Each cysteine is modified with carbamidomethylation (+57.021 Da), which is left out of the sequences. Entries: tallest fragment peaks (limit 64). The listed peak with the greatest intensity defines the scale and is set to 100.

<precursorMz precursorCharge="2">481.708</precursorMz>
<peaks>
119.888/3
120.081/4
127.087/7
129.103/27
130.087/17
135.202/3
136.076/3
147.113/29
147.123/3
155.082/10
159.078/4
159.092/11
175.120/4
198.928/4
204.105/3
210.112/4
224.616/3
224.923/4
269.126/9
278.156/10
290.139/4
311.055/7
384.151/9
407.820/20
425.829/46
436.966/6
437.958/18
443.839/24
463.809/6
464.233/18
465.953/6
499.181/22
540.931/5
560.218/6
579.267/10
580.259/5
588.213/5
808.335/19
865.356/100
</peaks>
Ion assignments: 127.087 a2+, 129.103 y1-H2O+, 130.087 y1-NH3+, 147.113 y1+, 155.082 b2+, 159.092 immonium W, 269.126 b3+, 278.156 y2+, 384.151 b4+, 464.233 y3+, 499.181 b5+, 579.267 y4+, 808.335 y6+, 865.356 y7+
First choice: PGNDDWMK
Chance of being right: 99%
Also possible: none
Modified residues: none; Molecular formula: C41H59N11O14S; Matched intensity: 60%; Bond coverage: 7 of 7; Residues whose order the peaks leave open: none

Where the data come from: Origin (species): Homo sapiens. The technique used to fragment the peptides was HCD.